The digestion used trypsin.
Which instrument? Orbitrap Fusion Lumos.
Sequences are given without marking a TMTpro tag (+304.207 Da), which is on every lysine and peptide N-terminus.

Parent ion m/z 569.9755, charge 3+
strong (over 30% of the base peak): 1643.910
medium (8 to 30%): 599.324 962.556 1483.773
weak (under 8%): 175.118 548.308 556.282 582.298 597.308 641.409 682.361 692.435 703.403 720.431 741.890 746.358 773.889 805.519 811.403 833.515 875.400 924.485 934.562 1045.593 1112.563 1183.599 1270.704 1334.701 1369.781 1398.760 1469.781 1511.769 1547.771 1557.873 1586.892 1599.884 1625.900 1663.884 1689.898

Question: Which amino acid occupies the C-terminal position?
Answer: It is arginine (R).

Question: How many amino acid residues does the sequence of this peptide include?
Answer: Number of residues: 12.

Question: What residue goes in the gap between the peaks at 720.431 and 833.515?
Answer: For a gap of 113.084, the match is leucine or isoleucine (L/I), with residue mass 113.084.

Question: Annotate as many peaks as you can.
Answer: 175.118 y1, 582.298 y5-NH3, 599.324 y5, 682.361 y6-CH4SO, 692.435 a4, 703.403 b4-NH3, 720.431 b4, 746.358 y6, 805.519 a5, 811.403 y7-CH4SO, 833.515 b5, 875.400 y7, 924.485 y8-CH4SO, 934.562 a6, 962.556 b6, 1045.593 b7-CH4SO, 1112.563 y10-CH4SO, 1183.599 y11-CH4SO, 1270.704 b9-CH4SO, 1334.701 b9, 1398.760 b10-CH4SO

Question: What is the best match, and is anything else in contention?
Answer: RASTIEM(+15.99)PQQAR (confidence 0.99)

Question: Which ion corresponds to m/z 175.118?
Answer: m/z 175.118 is labelled y1, which refers to the last residue (R), charge 1+.

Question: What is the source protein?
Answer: Phospholamban (Pln, P61014), residues 14 to 25.

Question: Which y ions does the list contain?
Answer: y1, y5, y6 and y7.

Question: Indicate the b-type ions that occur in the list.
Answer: b4, b5, b6 and b9.